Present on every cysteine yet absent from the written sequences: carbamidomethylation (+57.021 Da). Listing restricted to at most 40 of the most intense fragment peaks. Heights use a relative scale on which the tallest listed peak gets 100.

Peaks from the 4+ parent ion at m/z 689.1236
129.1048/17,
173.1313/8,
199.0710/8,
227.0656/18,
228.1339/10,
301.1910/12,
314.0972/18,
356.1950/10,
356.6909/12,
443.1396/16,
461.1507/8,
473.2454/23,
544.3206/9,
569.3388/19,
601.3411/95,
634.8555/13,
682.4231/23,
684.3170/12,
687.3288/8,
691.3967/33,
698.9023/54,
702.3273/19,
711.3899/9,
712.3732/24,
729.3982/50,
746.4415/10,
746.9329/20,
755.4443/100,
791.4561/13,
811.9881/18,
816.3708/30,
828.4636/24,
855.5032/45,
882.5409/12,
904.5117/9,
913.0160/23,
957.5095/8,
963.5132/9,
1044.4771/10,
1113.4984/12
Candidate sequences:
1) (+42.01)-SDSEKLNLDSIIGRLLEVQGSRPGK, secure
Mods: acetylation on the N-terminus | Calculated mass: 2752.4719 Da | Cleavages seen: 13 of 24 | Protein's organism: Homo sapiens
Ions assigned: {"y(14)^2": 755.4443, "y(6)": 601.3411, "y(13)^2": 698.9023, "y(7)": 729.3982, "y(16)^2": 855.5032, "b(7)": 816.3708, "y(7)-17": 712.3732, "y(8)": 828.4636, "y(17)^2": 913.0160, "y(14)-17^2": 746.9329, "b(6)": 702.3273, "y(15)^2": 811.9881, "b(2)-18": 227.0656, "b(3)-18": 314.0972, "b(4)-18": 443.1396, "b(10)-18": 1113.4984, "y(7)-17^2": 356.6909, "b(6)-18": 684.3170, "y(7)-18^2": 356.1950, "internal-LN": 228.1339, "y(14)-18^2": 746.4415, "b(9)": 1044.4771, "b(17)^2": 963.5132, "y(5)": 544.3206, "y(7)-18": 711.3899, "y(9)": 957.5095, "b(4)": 461.1507}

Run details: This one is from Homo sapiens. Enzyme: trypsin. Which fragmentation method? HCD.